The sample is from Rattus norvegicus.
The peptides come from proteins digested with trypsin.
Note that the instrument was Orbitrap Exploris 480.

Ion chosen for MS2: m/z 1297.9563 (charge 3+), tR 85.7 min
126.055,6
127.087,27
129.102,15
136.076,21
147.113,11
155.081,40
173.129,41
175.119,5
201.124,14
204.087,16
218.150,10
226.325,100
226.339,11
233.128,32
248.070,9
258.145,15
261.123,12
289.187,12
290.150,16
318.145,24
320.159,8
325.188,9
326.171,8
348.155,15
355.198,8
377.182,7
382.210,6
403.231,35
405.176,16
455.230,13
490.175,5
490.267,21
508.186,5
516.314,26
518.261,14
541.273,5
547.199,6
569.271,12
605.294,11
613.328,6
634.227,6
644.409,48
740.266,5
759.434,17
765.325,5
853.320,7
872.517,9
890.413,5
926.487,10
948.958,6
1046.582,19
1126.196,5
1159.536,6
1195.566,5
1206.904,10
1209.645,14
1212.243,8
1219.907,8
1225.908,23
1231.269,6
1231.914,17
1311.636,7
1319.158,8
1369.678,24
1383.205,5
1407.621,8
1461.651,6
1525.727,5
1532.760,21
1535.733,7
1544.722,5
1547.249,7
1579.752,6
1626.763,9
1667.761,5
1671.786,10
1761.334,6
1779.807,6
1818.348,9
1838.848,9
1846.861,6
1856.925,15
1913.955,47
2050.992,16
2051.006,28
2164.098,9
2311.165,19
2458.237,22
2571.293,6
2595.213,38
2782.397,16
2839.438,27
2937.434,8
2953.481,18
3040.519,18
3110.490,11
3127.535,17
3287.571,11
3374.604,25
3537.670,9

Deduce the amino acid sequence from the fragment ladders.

Precursor at m/z 1297.9563 and 3+, hence neutral mass 3890.847 Da.

Stepping through the y ions from the C-terminus, beginning from water plus a proton (19.018):
y1 147.113: +128.095 = K
y2 218.150: +71.037 = A
y3 289.187: +71.037 = A
y4 403.231: +114.044 = N
y5 516.314: +113.083 = L/I
y6 644.409: +128.095 = K
y7 759.434: +115.025 = D
y8 872.517: +113.083 = L/I
y10 1046.582: +174.065 = possibly S + S
y11 1209.645: +163.063 = Y
y12 1369.678: +160.033 = C(+57.02)
y13 1532.760: +163.082 = Y
y ion 1856.925: +324.165 = a stretch that the mass alone does not identify
y ion 1913.955: +57.030 = G
y ion 2051.006: +137.051 = H
y ion 2164.098: +113.092 = L/I
y ion 2311.165: +147.067 = F
y ion 2458.237: +147.072 = F
y ion 2839.438: +381.201 = a stretch that the mass alone does not identify
y ion 2953.481: +114.043 = N
y ion 3040.519: +87.038 = S
y ion 3127.535: +87.016 = S
y ion 3287.571: +160.036 = C(+57.02)
y ion 3374.604: +87.033 = S
y ion 3537.670: +163.066 = Y
How far from the last y ion to MH+? 354.18 = a stretch that the mass alone does not identify

b ladder (N-terminus first), start = proton (1.007):
b2 201.124: +200.117 = maybe L/I + S, or T + V; order not shown
b3 258.145: +57.021 = G
b4 355.198: +97.053 = P
b5 518.261: +163.063 = Y
b6 605.294: +87.033 = S
b7 765.325: +160.031 = C(+57.02)

Partial sequence: <gap 200.117>GPYSC[Carbamidomethyl]SSN<gap 381.201>FFLHG<gap 324.165>YC[Carbamidomethyl]Y<gap 174.065>LDKLNAAK. Leu and Ile weigh the same, so both are written L.

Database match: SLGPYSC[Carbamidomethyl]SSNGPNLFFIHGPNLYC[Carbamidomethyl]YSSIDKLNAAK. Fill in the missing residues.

200.117 = SL (calculated 200.116)
381.201 = GPNL (calculated 381.201)
324.165 = PNL (calculated 324.180)
174.065 = SS (calculated 174.064)
Peptide mass: 3890.840 Da (calculated).

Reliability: 0.99
Labelled peaks:
127.087,internal GP-CO
129.102,y(1)-H2O
136.076,immonium Y
147.113,y(1)
155.081,internal GP
173.129,a(2)
201.124,b(2)
218.150,y(2)
233.128,internal PY-CO
248.070,internal SC[Carbamidomethyl]
258.145,b(3)
261.123,internal PY
289.187,y(3)
318.145,internal GPY
325.188,internal PNL
348.155,internal PYS
355.198,b(4)
382.210,internal GPNL
403.231,y(4)
405.176,internal GPYS
490.267,a(5)
508.186,internal PYSC[Carbamidomethyl]
516.314,y(5)
518.261,b(5)
605.294,b(6)
644.409,y(6)
759.434,y(7)
765.325,b(7)
872.517,y(8)
948.958,y(17)-NH3²⁺
1046.582,y(10)
1209.645,y(11)
1212.243,y(32)³⁺
1369.678,y(12)
1383.205,y(24)-NH3²⁺
1532.760,y(13)
1856.925,y(16)
1913.955,y(17)
2051.006,y(18)
2164.098,y(19)
2311.165,y(20)
2458.237,y(21)
2571.293,y(22)
2782.397,y(24)
2839.438,y(25)
2953.481,y(26)
3040.519,y(27)
3110.490,y(28)-NH3
3127.535,y(28)
3287.571,y(29)
3374.604,y(30)
3537.670,y(31)